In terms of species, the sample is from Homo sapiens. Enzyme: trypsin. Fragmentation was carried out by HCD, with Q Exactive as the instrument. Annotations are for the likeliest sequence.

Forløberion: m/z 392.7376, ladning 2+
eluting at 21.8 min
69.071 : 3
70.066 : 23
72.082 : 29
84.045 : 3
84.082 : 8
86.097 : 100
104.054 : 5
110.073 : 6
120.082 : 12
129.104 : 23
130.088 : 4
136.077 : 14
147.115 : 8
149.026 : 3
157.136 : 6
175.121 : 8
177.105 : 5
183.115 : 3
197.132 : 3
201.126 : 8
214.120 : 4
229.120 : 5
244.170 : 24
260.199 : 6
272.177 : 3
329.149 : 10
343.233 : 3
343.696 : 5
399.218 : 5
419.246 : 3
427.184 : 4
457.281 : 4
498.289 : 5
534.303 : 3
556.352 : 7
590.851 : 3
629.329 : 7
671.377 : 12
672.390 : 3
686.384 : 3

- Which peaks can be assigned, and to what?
  70.066 [immonium P]; 72.082 [immonium V]; 84.082 [immonium K-NH3]; 86.097 [immonium L/I]; 129.104 [y_1-H2O]; 130.088 [y_1-NH3]; 147.115 [y_1]; 197.132 [int(VP)]; 201.126 [a_2]; 214.120 [int(VN)]; 229.120 [b_2]; 244.170 [y_2]; 329.149 [int(DVN)]; 343.233 [y_3]; 457.281 [y_4]; 556.352 [y_5]; 671.377 [y_6]

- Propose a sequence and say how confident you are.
  IDVNVPK [99%]

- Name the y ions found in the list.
  y1, y2, y3, y4, y5 and y6.